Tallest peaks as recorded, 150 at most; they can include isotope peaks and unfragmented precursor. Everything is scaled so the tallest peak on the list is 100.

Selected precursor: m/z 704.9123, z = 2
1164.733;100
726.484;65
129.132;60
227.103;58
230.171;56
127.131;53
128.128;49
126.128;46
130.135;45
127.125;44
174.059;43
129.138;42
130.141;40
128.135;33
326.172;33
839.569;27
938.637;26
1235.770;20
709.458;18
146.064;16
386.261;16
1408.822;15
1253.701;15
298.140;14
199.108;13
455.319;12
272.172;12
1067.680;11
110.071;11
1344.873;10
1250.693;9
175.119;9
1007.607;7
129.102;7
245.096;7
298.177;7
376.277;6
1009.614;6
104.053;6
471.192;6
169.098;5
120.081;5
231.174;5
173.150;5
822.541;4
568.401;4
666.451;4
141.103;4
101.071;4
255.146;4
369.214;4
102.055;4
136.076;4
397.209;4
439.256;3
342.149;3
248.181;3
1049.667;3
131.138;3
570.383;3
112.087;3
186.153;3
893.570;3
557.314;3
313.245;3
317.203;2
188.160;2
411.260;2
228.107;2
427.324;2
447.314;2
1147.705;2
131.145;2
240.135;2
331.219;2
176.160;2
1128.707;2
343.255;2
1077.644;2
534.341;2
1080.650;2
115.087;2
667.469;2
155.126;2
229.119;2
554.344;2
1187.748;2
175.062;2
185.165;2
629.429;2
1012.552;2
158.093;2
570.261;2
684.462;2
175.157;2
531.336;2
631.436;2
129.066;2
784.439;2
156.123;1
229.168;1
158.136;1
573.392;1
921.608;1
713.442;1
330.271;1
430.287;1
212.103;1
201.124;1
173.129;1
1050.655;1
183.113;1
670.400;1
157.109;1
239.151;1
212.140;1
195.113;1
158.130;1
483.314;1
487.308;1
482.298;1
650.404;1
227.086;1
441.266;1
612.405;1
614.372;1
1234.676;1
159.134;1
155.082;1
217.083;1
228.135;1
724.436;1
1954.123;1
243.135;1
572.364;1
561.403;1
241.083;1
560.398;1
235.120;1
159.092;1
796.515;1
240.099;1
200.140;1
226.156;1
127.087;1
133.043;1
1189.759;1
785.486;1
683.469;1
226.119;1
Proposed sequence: (+42.01)-MAPEVLPK(+229.16)PR
Confidence in the match: 0.99
PTMs: acetylation on the N-terminus and a TMT 6/10/11-plex tag on K8
Molecular formula: C61[13C]4H110N15[15N]O16S
Precursor error: -0.7 ppm
Explained intensity: 83%
Backbone bonds with an ion: 9 of 9
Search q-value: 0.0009
Protein match: Cytochrome c oxidase subunit 6C (COX6C, P09669)
Location: 1-10
Taxon: Homo sapiens
Neutral mass: 1407.810 Da
Interpreted peaks: 1164.733 -> y8, 726.484 -> y4, 129.132 -> tag reporter, 227.103 -> int(PE), 230.171 -> whole tag, 127.131 -> tag reporter, 128.128 -> tag reporter, 126.128 -> tag reporter, 130.135 -> tag reporter, 127.125 -> tag reporter, 174.059 -> b1, 129.138 -> tag reporter, 130.141 -> tag reporter, 128.135 -> tag reporter, 326.172 -> int(PEV), 839.569 -> y5, 938.637 -> y6, 1235.770 -> y9, 709.458 -> y4-17, 146.064 -> a1, 1408.822 -> precursor, 298.140 -> int(APE), 199.108 -> int(PE-28), 455.319 -> int(PK(+229.16)), 272.172 -> y2, 1067.680 -> y7, 175.119 -> y1, 245.096 -> b2, 104.053 -> Imm-M, 471.192 -> b4, 169.098 -> int(AP), 231.174 -> whole tag 13C, 822.541 -> y5-17, 568.401 -> int(LPK(+229.16)), 141.103 -> int(AP-28), 255.146 -> y2-17, 102.055 -> Imm-E, 397.209 -> int(APEV), 439.256 -> int(PEVL), 342.149 -> b3, 1049.667 -> y7-18, 131.138 -> tag reporter, 112.087 -> Imm-R-17, 893.570 -> int(PEVLPK(+229.16)), 228.107 -> int(PE) 13C, 427.324 -> int(PK(+229.16)-28), 1147.705 -> y8-17, 131.145 -> tag reporter, 534.341 -> y7^2, 667.469 -> int(VLPK(+229.16)), 229.119 -> int(EV), 175.062 -> b1 13C, 629.429 -> y3, 158.093 -> y1-17, 570.261 -> b5, 921.608 -> y6-17, 201.124 -> int(EV-28), 1050.655 -> y7-17, 157.109 -> y1-18, 227.086 -> b2-18, 612.405 -> y3-17

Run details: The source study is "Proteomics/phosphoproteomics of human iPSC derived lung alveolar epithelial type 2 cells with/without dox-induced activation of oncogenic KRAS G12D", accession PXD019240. Sample source (organism): Homo sapiens. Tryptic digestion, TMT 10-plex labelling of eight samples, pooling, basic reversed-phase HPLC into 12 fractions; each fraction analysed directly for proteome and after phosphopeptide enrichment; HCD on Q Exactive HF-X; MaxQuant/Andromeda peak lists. The sample: strain: iPSC line with NKX2-1 GFP and SFTPC tdTomato reporters; material: iPSC-derived alveolar epithelial type 2 cells; genotype: doxycycline-inducible KRAS G12D in AAVS1; extract: whole proteome; tmt mix: doxycycline vs vehicle. Protease used: trypsin. Data acquired on Q Exactive HF-X. These are deconvoluted peaks, so an ion of higher charge, the precursor included, can appear at its 1+ m/z.